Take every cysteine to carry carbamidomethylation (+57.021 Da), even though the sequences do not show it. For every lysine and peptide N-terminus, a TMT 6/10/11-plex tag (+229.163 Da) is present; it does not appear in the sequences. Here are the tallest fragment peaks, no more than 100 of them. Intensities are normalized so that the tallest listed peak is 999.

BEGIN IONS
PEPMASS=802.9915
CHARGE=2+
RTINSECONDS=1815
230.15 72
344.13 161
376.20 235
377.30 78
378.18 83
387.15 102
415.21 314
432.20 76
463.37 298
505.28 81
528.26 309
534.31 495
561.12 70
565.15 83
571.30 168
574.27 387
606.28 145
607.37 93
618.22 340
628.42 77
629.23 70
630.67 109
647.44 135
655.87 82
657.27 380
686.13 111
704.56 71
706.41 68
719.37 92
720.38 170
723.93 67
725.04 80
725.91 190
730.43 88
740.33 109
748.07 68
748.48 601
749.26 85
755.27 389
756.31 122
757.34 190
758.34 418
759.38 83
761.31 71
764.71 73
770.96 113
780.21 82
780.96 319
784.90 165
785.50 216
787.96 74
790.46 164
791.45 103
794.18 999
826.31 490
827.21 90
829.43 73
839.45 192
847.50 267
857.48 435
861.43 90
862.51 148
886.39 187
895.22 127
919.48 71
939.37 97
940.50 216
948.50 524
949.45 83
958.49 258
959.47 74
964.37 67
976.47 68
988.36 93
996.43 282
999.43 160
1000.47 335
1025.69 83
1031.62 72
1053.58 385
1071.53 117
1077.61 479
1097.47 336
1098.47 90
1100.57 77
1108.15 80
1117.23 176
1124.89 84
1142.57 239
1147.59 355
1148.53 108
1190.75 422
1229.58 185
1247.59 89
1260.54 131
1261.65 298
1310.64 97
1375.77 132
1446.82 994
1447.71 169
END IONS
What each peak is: 344.13 [b1] | 376.20 [y1] | 377.30 [y1 M+1] | 387.15 [a2] | 415.21 [b2] | 463.37 [y2] | 528.26 [b3] | 534.31 [y3] | 647.44 [y4] | 657.27 [b4] | 730.43 [y5-H2O or a5] | 740.33 [b5-H2O] | 748.48 [y5] | 758.34 [b5] | 759.38 [b5 M+1] | 794.18 [precursor-H2O++] | 839.45 [b6-H2O] | 847.50 [y6] | 857.48 [b6] | 940.50 [b7-H2O] | 948.50 [y7] | 949.45 [y7 M+1] | 958.49 [b7] | 959.47 [b7 M+1] | 1053.58 [b8-H2O] | 1071.53 [b8] | 1077.61 [y8] | 1142.57 [b9] | 1190.75 [y9] | 1229.58 [b10] | 1261.65 [y10]
Putative peptide: NALETVTIASK (confidence 99%)
PTMs: only the fixed ones; Molecular formula: C65[13C]8H127N15[15N]2O22; Precursor error: +8.3 ppm; Explained intensity: 46%; Backbone bonds with an ion: 10 of 10; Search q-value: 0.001; Species: Escherichia coli; Cleavage: one end was not made by the enzyme; Residues whose order the peaks leave open: none

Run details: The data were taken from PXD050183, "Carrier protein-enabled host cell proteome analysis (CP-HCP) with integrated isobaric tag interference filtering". Taxonomy: Escherichia coli. Sample details: strain: DH5-alpha; material: cell lysate digest; medium: LB broth. Digested with trypsin. Instrument = Orbitrap Fusion; fragmentation = CID. Expect fragment mass errors of up to 0.5 m/z.